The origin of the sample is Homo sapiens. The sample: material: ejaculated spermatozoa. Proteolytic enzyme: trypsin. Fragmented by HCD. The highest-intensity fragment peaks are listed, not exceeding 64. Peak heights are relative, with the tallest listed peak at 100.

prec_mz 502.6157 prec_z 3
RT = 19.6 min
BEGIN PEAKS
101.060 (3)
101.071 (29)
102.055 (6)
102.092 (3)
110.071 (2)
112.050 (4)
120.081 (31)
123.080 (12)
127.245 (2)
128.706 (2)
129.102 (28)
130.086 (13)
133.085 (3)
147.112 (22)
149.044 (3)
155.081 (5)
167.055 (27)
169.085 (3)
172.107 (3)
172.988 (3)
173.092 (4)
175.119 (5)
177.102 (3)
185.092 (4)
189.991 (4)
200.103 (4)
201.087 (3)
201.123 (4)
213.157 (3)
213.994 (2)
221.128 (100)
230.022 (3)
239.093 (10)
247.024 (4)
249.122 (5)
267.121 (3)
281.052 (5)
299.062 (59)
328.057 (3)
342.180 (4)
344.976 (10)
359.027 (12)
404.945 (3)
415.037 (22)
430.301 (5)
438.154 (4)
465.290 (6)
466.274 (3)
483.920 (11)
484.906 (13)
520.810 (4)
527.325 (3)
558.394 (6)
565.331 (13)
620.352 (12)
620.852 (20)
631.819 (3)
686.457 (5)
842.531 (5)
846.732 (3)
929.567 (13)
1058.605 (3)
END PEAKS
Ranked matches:
1) TFQAESGVQKGLIK (0.99)
Mods: none | Theoretical neutral mass: 1504.8249 Da | Precursor mass error: +0.2 ppm | Explained intensity: 55% | Backbone bonds with an ion: 9 of 13 | Protein match: Spermatogenesis-associated protein 31H1 (SPATA31H1, Q68DN1) | Position in protein: 852-865 | Measured neutral mass: 1504.825 Da | Order not fixed by the main ion series: T1-F2, G7-V8, G11-I13
Peak identities:
101.071: Imm-Q
102.055: Imm-E
120.081: Imm-F
129.102: y1-H2O
130.086: y1-NH3
147.112: y1
172.107: QA-CO internal
173.092: AE-CO internal
200.103: QA internal
201.087: AE internal
221.128: a2
249.122: b2
430.301: y4
465.290: y9++
520.810: y10-H2O++
558.394: y5
565.331: y11++
620.352: y12-H2O++
620.852: y12-NH3++
686.457: y6
842.531: y8
929.567: y9
1058.605: y10